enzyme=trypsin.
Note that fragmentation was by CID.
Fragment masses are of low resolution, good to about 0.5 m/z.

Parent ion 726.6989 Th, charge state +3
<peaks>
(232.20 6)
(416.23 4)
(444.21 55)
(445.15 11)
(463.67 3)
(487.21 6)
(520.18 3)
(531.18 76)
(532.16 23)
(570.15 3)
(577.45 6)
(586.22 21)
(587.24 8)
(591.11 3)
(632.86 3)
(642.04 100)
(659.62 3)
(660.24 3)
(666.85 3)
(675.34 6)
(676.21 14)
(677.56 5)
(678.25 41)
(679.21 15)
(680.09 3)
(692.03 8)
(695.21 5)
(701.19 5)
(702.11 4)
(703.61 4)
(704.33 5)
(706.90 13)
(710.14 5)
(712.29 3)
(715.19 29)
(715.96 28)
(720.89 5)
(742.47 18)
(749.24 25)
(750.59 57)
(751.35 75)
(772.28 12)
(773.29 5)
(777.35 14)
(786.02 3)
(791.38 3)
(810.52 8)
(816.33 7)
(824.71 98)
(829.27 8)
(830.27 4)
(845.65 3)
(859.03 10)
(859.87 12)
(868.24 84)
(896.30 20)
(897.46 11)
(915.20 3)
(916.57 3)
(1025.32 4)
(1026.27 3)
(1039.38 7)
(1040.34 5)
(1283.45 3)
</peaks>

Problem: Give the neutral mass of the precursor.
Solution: Take the m/z, subtract 1.00728, multiply what remains by 3, and you get 2177.075 Da.

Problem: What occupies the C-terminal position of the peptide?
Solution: Residue: arginine (R).

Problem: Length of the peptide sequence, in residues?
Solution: Its length is 18 residues.

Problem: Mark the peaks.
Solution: 444.21 is y4; 531.18 is y5; 678.25 is y6; 749.24 is y7; 896.30 is y8; 1025.32 is y9; 570.15 is y10++; 675.34 is y12++; 416.23 is b1; 487.21 is b2; 586.22 is b3; 772.28 is b5; 829.27 is b6; 1039.38 is b8; 577.45 is b9++; 642.04 is b10++; 715.19 is b11++; 751.35 is b12++; 824.71 is b13++; 868.24 is b14++; 916.57 is b15++; 660.24 is y6-H2O; 632.86 is b10-H2O++; 859.03 is b14-H2O++; 445.15 is y4 13C; 532.16 is y5 13C; 587.24 is b3 13C; 679.21 is y6 13C; 773.29 is b5 13C; 830.27 is b6 13C; 897.46 is y8 13C; 1026.27 is y9 13C; 1040.34 is b8 13C

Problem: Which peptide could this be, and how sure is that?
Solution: (tmt)-WAVGEGPLNEFAFSPDGR [high, 99%]

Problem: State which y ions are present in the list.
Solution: y4, y5, y6, y7, y8, y9, y10 and y12.